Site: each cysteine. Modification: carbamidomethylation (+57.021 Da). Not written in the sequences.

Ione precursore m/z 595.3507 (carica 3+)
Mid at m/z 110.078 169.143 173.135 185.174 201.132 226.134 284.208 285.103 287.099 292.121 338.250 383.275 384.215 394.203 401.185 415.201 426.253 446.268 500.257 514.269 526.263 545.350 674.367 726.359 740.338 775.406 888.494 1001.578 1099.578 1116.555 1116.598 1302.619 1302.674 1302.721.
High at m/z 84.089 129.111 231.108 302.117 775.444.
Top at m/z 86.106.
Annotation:
| m/z | ion |
|---|---|
| 446.268 | y4 |
| 545.350 | y5 +V |
| 674.367 | y6 +E |
| 775.444 | y7 +T |
| 888.494 | y8 +I |
| 1001.578 | y9 +L |
| 1116.598 | y10 +D |
| 1302.721 | y11 +W |
| 383.275 | b4 |
| 1099.578 | y10-NH3 |
| 401.185 | int VWD |
| 415.201 | int WDL |
| 514.269 | int LVWD |
Peptide call: VGILVWDLITEVNGKK
Confidence: very high
Error: +3.3 ppm
Share of listed intensity explained: 32%
Protein's organism: Helicobacter pylori
Measured neutral mass: 1783.030 Da

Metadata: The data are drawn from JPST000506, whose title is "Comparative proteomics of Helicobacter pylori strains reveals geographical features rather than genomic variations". Experimental condition: organism: Helicobacter pylori. Enzyme: trypsin.